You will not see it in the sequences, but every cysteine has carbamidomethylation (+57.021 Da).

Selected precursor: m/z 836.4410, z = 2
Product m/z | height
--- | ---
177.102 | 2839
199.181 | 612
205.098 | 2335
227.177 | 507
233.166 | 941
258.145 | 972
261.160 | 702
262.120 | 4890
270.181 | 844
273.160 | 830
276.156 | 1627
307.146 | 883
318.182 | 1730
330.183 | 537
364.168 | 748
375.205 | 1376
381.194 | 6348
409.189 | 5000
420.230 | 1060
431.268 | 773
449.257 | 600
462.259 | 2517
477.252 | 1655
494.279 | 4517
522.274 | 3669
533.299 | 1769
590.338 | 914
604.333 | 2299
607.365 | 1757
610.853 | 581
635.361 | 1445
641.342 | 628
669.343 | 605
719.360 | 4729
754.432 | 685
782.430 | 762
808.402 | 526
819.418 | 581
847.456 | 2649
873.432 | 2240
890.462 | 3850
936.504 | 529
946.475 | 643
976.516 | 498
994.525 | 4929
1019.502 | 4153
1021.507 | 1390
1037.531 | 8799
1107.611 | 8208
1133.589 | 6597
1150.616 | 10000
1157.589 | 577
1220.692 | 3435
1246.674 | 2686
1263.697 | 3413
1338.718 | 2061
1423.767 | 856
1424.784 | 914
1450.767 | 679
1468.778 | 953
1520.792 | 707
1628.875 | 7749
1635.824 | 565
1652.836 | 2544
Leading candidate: GFGFILFK(carb)DAASVEK 0.90
Modifications: carbamylation on K8; Calculated monoisotopic mass: 1670.8668 Da; Error: +0.4 ppm; Share of listed intensity explained: 63%; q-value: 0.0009; Protein: Heterogeneous nuclear ribonucleoprotein A/B (HNRNPAB, Q99729); Protein positions: 111-125; Measured neutral mass: 1670.867 Da
Ions assigned: {"y10": 1150.616, "y9": 1037.531, "y10-NH3": 1133.589, "a4": 381.194, "b4": 409.189, "b3": 262.120, "y7": 719.360, "a5": 494.279, "y8": 890.462, "b5": 522.274, "y11": 1263.697, "a2": 177.102, "y11-NH3": 1246.674, "y4": 462.259, "b2": 205.098, "y6": 604.333, "y8-NH3": 873.432, "y5": 533.299, "a6": 607.365, "int GFI": 318.182, "y2": 276.156, "b6": 635.361, "y2-H2O": 258.145, "int FI-CO": 233.166, "int GFIL": 431.268, "b7": 782.430, "int FI": 261.160, "a7": 754.432, "y13-NH3": 1450.767, "int IL-CO": 199.181, "b8-NH3": 936.504, "int IL": 227.177}

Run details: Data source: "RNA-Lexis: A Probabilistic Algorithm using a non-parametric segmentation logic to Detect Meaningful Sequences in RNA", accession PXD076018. Sample species: Homo sapiens. Protease for the digest: trypsin. Mass spectrometer: Orbitrap Exploris 480. The software merged each recognised isotope cluster into one peak at charge 1.